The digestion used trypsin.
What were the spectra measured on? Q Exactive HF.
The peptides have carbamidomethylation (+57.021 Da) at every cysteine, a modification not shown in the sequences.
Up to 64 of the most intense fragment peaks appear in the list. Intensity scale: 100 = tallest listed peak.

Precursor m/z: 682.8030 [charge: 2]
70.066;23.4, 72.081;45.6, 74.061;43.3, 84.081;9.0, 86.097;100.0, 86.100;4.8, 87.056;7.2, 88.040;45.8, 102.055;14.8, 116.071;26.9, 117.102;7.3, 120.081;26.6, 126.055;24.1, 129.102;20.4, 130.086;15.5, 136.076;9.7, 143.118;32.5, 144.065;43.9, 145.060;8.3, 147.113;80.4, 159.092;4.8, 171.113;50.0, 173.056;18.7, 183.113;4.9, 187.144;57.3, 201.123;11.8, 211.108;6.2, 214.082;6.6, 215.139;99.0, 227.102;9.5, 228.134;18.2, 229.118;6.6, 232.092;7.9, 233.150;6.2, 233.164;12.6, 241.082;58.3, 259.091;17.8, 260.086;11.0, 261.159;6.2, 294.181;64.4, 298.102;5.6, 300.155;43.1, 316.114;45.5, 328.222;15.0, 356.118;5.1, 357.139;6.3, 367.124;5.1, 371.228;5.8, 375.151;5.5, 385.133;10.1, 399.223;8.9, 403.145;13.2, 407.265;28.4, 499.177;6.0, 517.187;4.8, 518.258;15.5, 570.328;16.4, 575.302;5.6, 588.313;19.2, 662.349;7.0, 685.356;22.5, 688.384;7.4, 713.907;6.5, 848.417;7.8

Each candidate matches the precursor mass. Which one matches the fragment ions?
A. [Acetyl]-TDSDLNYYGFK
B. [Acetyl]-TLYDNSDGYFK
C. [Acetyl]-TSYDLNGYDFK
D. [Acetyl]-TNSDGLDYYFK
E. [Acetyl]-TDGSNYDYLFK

[Acetyl]-TDGSNYDYLFK, candidate E.

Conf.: 99%
Labelled peaks:
immonium T	74.061
immonium K-NH3	84.081
immonium L/I	86.097
immonium N	87.056
immonium D	88.040
a1	116.071
immonium F	120.081
y1-H2O	129.102
y1-NH3	130.086
immonium Y	136.076
b1	144.065
internal-GS	145.060
y1	147.113
internal-DG	173.056
internal-LF-CO	233.164
b2-H2O	241.082
b2	259.091
internal-DGS	260.086
internal-LF	261.159
y2	294.181
b3-H2O	298.102
b3	316.114
a4	375.151
b4-H2O	385.133
b4	403.145
y3	407.265
b5-H2O	499.177
b5	517.187
y4	570.328
y5	685.356
y6	848.417